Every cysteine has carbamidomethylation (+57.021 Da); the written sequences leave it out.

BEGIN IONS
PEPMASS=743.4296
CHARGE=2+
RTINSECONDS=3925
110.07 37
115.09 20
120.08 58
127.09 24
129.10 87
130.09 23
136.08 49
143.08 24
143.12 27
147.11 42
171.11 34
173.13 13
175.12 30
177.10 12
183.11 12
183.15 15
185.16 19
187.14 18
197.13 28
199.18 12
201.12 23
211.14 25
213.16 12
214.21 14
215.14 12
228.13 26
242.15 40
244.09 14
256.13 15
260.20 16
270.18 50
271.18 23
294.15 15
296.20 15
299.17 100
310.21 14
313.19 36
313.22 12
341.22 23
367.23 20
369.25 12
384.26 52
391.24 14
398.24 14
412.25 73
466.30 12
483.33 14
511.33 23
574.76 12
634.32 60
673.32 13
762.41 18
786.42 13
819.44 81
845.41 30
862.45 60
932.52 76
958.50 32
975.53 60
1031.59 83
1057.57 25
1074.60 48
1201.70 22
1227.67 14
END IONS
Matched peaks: a2+ 115.09, y1-H2O+ 129.10, y1-NH3+ 130.09, b2+ 143.08, y1+ 147.11, internal AVG 228.13, b3+ 242.15, internal GGE 244.09, y2+ 260.20, internal VGI 270.18, a4+ 271.18, b4+ 299.17, internal AVGI 341.22, internal VGIV 369.25, a5+ 384.26, y3+ 391.24, b5+ 412.25, a6+ 483.33, b6+ 511.33, y6+ 634.32, y8-NH3+ 845.41, y8+ 862.45, y9-NH3+ 958.50, y9+ 975.53, y10-NH3+ 1057.57, y10+ 1074.60, y12-NH3+ 1227.67
Rank 1: AAVGIVIGK[+43.0058]GGEMIK
How sure: 90%
Other possibilities: nothing close
Monoisotopic mass: 1484.8385 Da
Precursor error: +4.1 ppm
Explained intensity: 51%
Cleavages seen: 10 of 14
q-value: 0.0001
Precursor neutral mass: 1484.845 Da

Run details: The sample under study is from Dreissena polymorpha. The digesting enzyme was trypsin. The experiment used Q Exactive as its mass spectrometer.